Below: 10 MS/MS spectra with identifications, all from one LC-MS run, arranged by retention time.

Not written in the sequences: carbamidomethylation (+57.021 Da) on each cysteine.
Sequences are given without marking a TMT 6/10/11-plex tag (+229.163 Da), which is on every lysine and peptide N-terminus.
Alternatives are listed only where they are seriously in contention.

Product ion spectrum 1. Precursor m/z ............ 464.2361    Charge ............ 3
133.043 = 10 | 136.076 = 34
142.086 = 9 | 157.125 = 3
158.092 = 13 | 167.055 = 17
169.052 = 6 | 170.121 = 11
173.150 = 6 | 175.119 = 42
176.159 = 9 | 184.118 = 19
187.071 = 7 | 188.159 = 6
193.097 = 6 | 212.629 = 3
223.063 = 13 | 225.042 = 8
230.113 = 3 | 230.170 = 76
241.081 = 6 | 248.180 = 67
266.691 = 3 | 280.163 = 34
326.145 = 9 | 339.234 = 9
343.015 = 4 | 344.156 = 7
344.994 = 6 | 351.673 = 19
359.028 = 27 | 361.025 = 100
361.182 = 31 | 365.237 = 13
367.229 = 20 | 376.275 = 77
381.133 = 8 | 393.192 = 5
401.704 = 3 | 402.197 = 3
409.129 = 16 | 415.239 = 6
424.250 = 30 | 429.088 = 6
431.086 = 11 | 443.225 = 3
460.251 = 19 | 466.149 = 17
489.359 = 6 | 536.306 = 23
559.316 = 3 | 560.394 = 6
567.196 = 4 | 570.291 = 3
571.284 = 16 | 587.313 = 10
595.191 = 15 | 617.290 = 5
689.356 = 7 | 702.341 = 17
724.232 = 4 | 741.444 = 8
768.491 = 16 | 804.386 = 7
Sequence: HGYDTQVGER (secure)
Mods: only the fixed ones
Molecular formula: C56[13C]4H92N17[15N]O20
Calculated mass: 1389.6840 Da
Annotation:
- 136.076: imm. Y
- 158.092: y1-NH3
- 175.119: y1
- 184.118: b1++
- 212.629: b2++
- 230.170: intact tag
- 339.234: a1
- 344.156: y3-NH3
- 351.673: b4++
- 361.182: y3
- 367.229: b1
- 393.192: b5-H2O++
- 402.197: b5++
- 424.250: b2
- 443.225: y4-NH3
- 460.251: y4
- 559.316: a3
- 571.284: y5-NH3
- 587.313: b3
- 689.356: y6
- 702.341: b4
- 804.386: y7

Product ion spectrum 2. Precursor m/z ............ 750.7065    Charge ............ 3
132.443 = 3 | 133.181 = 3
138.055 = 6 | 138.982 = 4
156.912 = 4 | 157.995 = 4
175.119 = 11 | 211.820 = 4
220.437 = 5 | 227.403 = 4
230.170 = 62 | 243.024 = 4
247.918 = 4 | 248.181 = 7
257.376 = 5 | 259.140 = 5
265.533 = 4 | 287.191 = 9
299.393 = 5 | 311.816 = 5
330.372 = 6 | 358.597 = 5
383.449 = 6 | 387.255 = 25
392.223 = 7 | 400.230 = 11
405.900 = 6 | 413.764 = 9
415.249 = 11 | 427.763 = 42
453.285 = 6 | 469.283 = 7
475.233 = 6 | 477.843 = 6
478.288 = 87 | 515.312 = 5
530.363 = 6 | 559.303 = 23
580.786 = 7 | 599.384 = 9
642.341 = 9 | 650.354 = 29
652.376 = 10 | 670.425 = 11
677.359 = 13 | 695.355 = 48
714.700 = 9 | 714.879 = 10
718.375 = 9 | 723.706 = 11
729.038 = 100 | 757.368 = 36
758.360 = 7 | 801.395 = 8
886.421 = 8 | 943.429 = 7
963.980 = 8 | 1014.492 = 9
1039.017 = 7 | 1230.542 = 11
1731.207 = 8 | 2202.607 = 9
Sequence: GQGSM[Oxidation]DEGTADERAPLIRT as its M+1 isotope (secure)
Mods: oxidation on M5
Molecular formula: C88[13C]4H154N27[15N]O35S
Calculated mass: 2248.0957 Da
Annotation:
- 230.170: intact tag
- 259.140: y2-NH3
- 287.191: b1
- 387.255: a2
- 413.764: y7++
- 415.249: b2
- 469.283: y8-H2O++
- 478.288: y8++
- 559.303: b4
- 599.384: y5
- 642.341: b5-CH4SO
- 650.354: y12++
- 670.425: y6
- 714.879: y13++
- 729.038: parent-CH4SO+++
- 757.368: b6-CH4SO
- 943.429: b8-CH4SO
- 1230.542: b11-CH4SO

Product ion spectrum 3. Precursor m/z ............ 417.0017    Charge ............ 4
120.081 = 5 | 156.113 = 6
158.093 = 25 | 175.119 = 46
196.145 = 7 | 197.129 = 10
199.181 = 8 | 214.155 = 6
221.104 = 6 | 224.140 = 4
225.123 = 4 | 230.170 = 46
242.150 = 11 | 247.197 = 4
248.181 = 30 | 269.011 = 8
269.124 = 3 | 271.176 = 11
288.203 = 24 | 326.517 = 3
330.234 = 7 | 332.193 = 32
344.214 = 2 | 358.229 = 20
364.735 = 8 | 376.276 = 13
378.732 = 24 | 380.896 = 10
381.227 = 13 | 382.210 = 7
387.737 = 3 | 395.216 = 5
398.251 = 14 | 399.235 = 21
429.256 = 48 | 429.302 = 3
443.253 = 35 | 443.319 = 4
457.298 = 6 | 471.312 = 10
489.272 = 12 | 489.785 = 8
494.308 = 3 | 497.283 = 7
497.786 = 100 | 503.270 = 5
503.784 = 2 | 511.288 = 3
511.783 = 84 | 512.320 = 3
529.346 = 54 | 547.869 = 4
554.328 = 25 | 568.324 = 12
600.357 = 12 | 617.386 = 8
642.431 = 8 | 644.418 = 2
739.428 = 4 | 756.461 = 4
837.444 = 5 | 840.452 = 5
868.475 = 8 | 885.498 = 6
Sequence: QIEREHLIQLR as its M+1 isotope (secure)
Mods: only the fixed ones
Molecular formula: C70[13C]4H127N22[15N]O20
Calculated mass: 1662.9732 Da
Annotation:
- 158.093: y1-NH3
- 175.119: y1
- 214.155: int(IQ-CO)
- 230.170: intact tag
- 242.150: int(IQ)
- 271.176: y2-NH3
- 288.203: y2
- 330.234: a1
- 358.229: b1
- 378.732: b4++
- 398.251: y3-H2O
- 399.235: y3-NH3
- 443.253: b5++
- 443.319: a2
- 471.312: b2
- 503.270: b6-NH3++
- 511.783: b6++
- 512.320: y4-NH3
- 529.346: y4
- 568.324: b7++
- 600.357: b3
- 642.431: y5
- 739.428: b4-NH3
- 756.461: b4
- 868.475: b5-NH3
- 885.498: b5

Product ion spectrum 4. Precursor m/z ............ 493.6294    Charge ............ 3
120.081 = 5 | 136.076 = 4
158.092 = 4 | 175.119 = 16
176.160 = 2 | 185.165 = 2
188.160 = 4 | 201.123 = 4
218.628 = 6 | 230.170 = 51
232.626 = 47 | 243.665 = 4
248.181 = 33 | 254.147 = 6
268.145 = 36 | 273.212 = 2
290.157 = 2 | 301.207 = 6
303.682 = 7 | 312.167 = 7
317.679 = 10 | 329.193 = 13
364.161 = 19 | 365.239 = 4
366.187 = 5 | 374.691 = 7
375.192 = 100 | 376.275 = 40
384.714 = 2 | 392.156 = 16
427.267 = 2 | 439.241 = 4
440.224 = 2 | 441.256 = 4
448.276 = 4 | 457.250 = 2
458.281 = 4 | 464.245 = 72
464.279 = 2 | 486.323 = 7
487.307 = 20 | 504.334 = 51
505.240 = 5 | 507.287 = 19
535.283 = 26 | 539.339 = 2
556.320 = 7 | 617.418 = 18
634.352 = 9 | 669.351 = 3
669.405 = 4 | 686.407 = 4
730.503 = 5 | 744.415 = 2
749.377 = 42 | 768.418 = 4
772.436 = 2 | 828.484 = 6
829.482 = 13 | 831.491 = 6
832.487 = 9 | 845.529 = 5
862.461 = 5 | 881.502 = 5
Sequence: D[Dehydrated]HAVDLIQK (probable)
Mods: dehydration on D1
Molecular formula: C61[13C]8H113N15[15N]2O18
Calculated mass: 1477.8659 Da
Annotation:
- 230.170: intact tag
- 232.626: b2++
- 268.145: b3++
- 317.679: b4++
- 366.187: b5-H2O++
- 375.192: b5++
- 376.275: y1
- 464.245: b2
- 486.323: y2-H2O
- 487.307: y2-NH3
- 504.334: y2
- 507.287: a3
- 535.283: b3
- 617.418: y3
- 634.352: b4
- 730.503: y4
- 749.377: b5
- 845.529: y5
- 862.461: b6

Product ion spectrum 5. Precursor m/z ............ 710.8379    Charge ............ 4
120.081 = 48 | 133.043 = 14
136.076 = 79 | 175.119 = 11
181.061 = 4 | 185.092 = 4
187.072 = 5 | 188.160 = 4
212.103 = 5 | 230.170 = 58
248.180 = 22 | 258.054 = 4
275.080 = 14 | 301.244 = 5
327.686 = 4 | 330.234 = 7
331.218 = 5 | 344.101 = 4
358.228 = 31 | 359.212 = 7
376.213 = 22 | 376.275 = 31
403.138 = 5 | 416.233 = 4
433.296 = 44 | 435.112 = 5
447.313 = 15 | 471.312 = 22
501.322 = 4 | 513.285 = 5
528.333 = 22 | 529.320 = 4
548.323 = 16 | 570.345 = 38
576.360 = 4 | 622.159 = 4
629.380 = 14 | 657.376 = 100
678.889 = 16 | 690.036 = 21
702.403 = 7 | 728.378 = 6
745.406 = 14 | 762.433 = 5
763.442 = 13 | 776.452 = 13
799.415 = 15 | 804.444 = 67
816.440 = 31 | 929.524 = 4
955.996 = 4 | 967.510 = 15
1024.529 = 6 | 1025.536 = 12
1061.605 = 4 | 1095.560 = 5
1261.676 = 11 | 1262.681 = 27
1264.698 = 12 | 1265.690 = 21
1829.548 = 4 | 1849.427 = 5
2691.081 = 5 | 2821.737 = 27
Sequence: QIGEFYGATECNCSIANM[Oxidation]DGK as its M+1 isotope (probable)
Mods: oxidation on M18
Molecular formula: C113[13C]8H189N29[15N]2O41S3
Calculated mass: 2838.3028 Da
Annotation:
- 120.081: imm. F
- 133.043: imm. C(cam)
- 136.076: imm. Y
- 187.072: int(GE)
- 230.170: intact tag
- 275.080: int(CN)
- 330.234: a1
- 358.228: b1
- 376.275: y1
- 433.296: y2
- 435.112: int(CNC)
- 471.312: b2
- 528.333: b3
- 548.323: y3
- 629.380: a4
- 657.376: b4
- 745.406: y5-CH4SO
- 776.452: a5
- 804.444: b5
- 816.440: y6-CH4SO
- 929.524: y7-CH4SO
- 967.510: b6
- 1024.529: b7
- 1025.536: b7 isotope
- 1095.560: b8

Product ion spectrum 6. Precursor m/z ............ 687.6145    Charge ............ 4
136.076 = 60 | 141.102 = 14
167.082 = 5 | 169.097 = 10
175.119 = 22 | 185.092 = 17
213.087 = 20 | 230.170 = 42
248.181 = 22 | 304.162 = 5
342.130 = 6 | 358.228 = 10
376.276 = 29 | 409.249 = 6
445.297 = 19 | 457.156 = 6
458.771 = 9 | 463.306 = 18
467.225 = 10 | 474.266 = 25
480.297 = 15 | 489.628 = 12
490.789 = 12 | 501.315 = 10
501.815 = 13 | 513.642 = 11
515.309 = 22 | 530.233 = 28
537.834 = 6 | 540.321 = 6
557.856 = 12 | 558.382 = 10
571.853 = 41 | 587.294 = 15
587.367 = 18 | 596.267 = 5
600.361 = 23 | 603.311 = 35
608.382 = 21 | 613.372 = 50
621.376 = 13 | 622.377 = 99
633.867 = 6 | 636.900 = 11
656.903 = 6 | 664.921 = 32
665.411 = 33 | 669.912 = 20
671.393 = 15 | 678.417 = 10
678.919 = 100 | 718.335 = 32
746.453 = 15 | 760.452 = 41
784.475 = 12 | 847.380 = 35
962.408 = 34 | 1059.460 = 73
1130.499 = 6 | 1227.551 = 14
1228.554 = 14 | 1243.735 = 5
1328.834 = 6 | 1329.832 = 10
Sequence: QHRPPALLTLYPAPDEDEAVER as its M+1 isotope (secure)
Mods: only the fixed ones
Molecular formula: C119[13C]4H193N32[15N]O38
Calculated mass: 2745.4289 Da
Annotation:
- 136.076: imm. Y
- 141.102: int(PA-CO)
- 169.097: int(PA)
- 175.119: y1
- 185.092: int(PD-CO)
- 213.087: int(PD)
- 230.170: intact tag
- 304.162: y2
- 342.130: int(PDE)
- 358.228: b1
- 457.156: int(PDED)
- 458.771: b6++
- 474.266: y4
- 515.309: b7++
- 530.233: y9++
- 571.853: b8++
- 603.311: y5
- 613.372: b9-H2O++
- 622.377: b9++
- 669.912: b10-H2O++
- 678.919: b10++
- 718.335: y6
- 760.452: b11++
- 847.380: y7
- 962.408: y8
- 1059.460: y9
- 1130.499: y10
- 1227.551: y11
- 1228.554: y11 isotope

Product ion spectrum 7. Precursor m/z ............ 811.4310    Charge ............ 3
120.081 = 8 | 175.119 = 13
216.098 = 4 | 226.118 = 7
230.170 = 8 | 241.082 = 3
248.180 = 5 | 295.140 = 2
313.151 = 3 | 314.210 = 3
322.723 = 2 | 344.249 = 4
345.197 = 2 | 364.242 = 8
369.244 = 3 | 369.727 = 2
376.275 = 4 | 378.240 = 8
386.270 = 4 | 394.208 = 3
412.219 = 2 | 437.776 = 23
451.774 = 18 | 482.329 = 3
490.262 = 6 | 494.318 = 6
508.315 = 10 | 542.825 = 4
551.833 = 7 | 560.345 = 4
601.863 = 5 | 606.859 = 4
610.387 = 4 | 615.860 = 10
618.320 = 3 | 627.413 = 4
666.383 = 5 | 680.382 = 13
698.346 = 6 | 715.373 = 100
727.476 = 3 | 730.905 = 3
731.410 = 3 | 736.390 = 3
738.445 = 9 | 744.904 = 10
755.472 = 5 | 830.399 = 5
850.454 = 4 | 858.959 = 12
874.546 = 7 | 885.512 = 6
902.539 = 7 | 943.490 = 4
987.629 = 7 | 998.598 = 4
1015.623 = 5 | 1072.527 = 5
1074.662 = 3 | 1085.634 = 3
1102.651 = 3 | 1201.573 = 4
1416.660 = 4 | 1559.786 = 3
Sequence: RIQQFLSQEELDPQSVER as its M+1 isotope (secure)
Mods: only the fixed ones
Molecular formula: C102[13C]4H172N29[15N]O35
Calculated mass: 2430.2706 Da
Annotation:
- 120.081: imm. F
- 175.119: y1
- 216.098: int(SQ)
- 226.118: int(PQ)
- 230.170: intact tag
- 295.140: int(PQS-H2O)
- 313.151: int(PQS)
- 314.210: b3++
- 369.727: b4-NH3++
- 378.240: b4++
- 386.270: b1
- 412.219: int(PQSV)
- 451.774: b5++
- 482.329: b2-NH3
- 490.262: y4
- 508.315: b6++
- 542.825: b7-H2O++
- 551.833: b7++
- 606.859: b8-H2O++
- 610.387: b3-NH3
- 615.860: b8++
- 618.320: y5
- 627.413: b3
- 680.382: b9++
- 698.346: y6-NH3
- 715.373: y6
- 727.476: a4
- 736.390: b10-NH3++
- 738.445: b4-NH3
- 744.904: b10++
- 755.472: b4
- 830.399: y7
- 858.959: b12++
- 874.546: a5
- 885.512: b5-NH3
- 902.539: b5
- 943.490: y8
- 987.629: a6
- 998.598: b6-NH3
- 1015.623: b6
- 1072.527: y9
- 1074.662: a7
- 1085.634: b7-NH3
- 1102.651: b7
- 1201.573: y10
- 1416.660: y12

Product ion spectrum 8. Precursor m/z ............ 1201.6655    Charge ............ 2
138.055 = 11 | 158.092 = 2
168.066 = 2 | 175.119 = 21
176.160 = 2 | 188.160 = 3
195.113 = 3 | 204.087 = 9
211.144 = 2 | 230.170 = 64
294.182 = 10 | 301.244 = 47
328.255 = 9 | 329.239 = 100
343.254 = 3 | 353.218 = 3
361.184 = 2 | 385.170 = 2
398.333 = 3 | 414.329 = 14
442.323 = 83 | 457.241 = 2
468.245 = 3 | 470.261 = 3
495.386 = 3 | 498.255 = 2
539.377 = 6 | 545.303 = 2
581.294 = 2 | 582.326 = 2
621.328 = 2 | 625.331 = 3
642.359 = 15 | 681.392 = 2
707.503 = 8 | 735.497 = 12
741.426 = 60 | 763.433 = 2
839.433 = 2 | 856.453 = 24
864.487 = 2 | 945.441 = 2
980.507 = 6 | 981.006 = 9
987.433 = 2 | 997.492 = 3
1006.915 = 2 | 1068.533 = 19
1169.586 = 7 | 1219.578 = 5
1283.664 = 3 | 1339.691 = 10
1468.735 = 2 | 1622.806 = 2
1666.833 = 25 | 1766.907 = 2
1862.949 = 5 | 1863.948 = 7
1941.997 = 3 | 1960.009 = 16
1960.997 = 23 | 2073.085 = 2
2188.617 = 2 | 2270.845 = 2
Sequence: VLPPVPTEGLTPDDVPALADR as its M+1 isotope (secure)
Mods: only the fixed ones
Molecular formula: C105[13C]4H178N25[15N]O34
Calculated mass: 2400.3103 Da
Annotation:
- 158.092: y1-NH3
- 175.119: y1
- 195.113: int(PP)
- 211.144: int(LP)
- 230.170: intact tag
- 294.182: int(PPV)
- 301.244: a1
- 329.239: b1
- 353.218: int(PALA)
- 361.184: y3
- 385.170: int(PTEG)
- 414.329: a2
- 442.323: b2
- 457.241: y4-NH3
- 468.245: int(PALAD)
- 498.255: int(PTEGL)
- 539.377: b3
- 545.303: y5
- 581.294: int(PVPTEG)
- 621.328: int(PPVPTE)
- 625.331: y6-NH3
- 642.359: y6
- 707.503: a5
- 735.497: b5
- 741.426: y7
- 839.433: y8-NH3
- 856.453: y8
- 980.507: y19++
- 981.006: y19++ isotope
- 1068.533: y10
- 1169.586: y11
- 1339.691: y13
- 1468.735: y14
- 1666.833: y16
- 1862.949: y18
- 1863.948: y18 isotope
- 1941.997: y19-H2O
- 1960.009: y19
- 1960.997: y19 isotope
- 2073.085: y20

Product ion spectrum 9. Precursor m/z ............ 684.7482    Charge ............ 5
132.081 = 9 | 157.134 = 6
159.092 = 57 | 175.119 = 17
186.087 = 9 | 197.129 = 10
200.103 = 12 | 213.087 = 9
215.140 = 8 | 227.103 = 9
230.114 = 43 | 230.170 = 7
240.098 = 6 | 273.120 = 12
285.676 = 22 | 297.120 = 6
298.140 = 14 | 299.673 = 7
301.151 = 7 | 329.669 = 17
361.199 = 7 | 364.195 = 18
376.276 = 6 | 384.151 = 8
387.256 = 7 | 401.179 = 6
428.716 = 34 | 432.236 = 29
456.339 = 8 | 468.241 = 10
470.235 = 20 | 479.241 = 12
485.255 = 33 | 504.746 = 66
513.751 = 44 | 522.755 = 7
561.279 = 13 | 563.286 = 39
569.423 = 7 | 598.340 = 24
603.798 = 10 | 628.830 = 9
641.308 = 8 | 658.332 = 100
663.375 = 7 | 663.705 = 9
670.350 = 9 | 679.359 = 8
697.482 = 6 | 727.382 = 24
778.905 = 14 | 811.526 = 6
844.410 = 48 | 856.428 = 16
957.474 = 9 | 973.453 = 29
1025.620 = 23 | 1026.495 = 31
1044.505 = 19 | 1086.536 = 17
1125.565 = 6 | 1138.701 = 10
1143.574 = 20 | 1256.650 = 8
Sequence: GM[Oxidation]DLEETSVLTQALAQSGQQLEWPEAWR as its M+1 isotope (probable)
Mods: oxidation on M2
Molecular formula: C146[13C]4H233N38[15N]O50S
Calculated mass: 3417.6714 Da
Annotation:
- 159.092: imm. W
- 175.119: y1
- 230.170: intact tag
- 273.120: int(QSG)
- 298.140: int(PEA)
- 301.151: int(TQA)
- 329.669: y5++
- 361.199: y2
- 401.179: int(QSGQ)
- 432.236: y3
- 485.255: b3-CH4SO
- 561.279: y4
- 598.340: b4-CH4SO
- 641.308: y5-NH3
- 658.332: y5
- 727.382: b5-CH4SO
- 844.410: y6
- 856.428: b6-CH4SO
- 957.474: b7-CH4SO
- 973.453: y7
- 1044.505: b8-CH4SO
- 1086.536: y8
- 1143.574: b9-CH4SO
- 1256.650: b10-CH4SO

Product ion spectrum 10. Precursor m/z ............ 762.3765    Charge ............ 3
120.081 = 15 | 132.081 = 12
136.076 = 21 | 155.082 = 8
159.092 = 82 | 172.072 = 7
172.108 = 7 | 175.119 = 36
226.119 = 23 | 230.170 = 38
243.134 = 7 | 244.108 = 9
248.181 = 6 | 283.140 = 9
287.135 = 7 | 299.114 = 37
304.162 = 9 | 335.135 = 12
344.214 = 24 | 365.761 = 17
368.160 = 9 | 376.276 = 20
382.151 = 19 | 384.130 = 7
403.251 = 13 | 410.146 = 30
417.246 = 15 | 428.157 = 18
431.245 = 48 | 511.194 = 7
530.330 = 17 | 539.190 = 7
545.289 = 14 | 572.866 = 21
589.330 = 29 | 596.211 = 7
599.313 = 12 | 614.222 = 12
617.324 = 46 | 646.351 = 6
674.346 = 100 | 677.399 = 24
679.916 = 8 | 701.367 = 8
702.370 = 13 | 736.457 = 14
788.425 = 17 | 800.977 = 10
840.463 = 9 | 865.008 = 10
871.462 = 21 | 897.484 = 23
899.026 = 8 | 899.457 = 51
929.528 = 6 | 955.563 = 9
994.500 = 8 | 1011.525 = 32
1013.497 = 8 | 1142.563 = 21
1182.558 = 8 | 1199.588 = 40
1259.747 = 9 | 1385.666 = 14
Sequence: NSWGPQWGMNGYFLIER as its M+1 isotope (secure)
Mods: only the fixed ones
Molecular formula: C103[13C]4H151N26[15N]O27S
Calculated mass: 2283.1098 Da
Annotation:
- 120.081: imm. F
- 136.076: imm. Y
- 155.082: int(GP)
- 159.092: imm. W
- 172.072: int(NG)
- 175.119: y1
- 226.119: int(PQ)
- 230.170: intact tag
- 243.134: int(IE)
- 244.108: int(WG)
- 283.140: int(GPQ)
- 287.135: y2-NH3
- 304.162: y2
- 335.135: int(NGY)
- 344.214: b1
- 368.160: int(GYF)
- 403.251: a2
- 417.246: y3
- 431.245: b2
- 530.330: y4
- 589.330: a3
- 599.313: b3-H2O
- 617.324: b3
- 646.351: a4
- 674.346: b4
- 677.399: y5
- 840.463: y6
- 871.462: a6
- 897.484: y7
- 899.457: b6
- 994.500: y8-NH3
- 1011.525: y8
- 1142.563: b8
- 1182.558: y10-NH3
- 1199.588: y10
- 1385.666: y11

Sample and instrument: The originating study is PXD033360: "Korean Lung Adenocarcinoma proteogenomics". organism=Homo sapiens. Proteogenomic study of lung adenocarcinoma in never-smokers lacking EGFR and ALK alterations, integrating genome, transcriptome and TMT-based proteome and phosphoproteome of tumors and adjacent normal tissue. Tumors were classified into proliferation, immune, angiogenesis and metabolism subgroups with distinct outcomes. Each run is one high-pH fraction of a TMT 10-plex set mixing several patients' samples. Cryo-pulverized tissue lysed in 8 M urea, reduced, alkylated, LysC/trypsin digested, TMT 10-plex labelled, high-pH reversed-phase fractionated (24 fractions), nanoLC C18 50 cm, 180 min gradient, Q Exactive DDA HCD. Peptides were produced with trypsin as the protease. MS instrument: Q Exactive | fragmentation: HCD.